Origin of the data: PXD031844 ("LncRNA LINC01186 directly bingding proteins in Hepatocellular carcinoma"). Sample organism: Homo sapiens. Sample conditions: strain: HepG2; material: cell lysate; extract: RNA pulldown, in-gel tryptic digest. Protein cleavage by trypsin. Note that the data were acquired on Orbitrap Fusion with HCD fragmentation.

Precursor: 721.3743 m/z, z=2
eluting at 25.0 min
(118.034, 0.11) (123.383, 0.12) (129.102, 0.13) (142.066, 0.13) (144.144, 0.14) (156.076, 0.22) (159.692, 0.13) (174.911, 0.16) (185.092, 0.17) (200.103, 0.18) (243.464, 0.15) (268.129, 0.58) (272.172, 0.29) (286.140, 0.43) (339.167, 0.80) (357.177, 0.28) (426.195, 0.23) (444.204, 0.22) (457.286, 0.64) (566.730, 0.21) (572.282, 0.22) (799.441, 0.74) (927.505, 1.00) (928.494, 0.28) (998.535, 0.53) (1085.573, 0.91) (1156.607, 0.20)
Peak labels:
- 185.092: b2
- 200.103: internal-AGA
- 268.129: b3-18
- 272.172: y2
- 286.140: b3
- 339.167: b4-18
- 357.177: b4
- 426.195: b5-18
- 444.204: b5
- 457.286: y4
- 799.441: y8
- 927.505: y10
- 998.535: y11
- 1085.573: y12
- 1156.607: y13
Best match: (ac)-AATASAGAGGIDGKPR - very high, 99%
Mods: acetylation on the N-terminus
Chemical formula: C59H100N20O22
Theoretical neutral mass: 1440.7321 Da
Mass error: +1.3 ppm
Matched intensity: 78%
Backbone bonds with an ion: 8 of 15
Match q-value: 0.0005
From protein: Mitochondrial 2-oxoglutarate/malate carrier protein (SLC25A11, Q02978)
Residues: 2-17
Precursor neutral mass: 1440.734 Da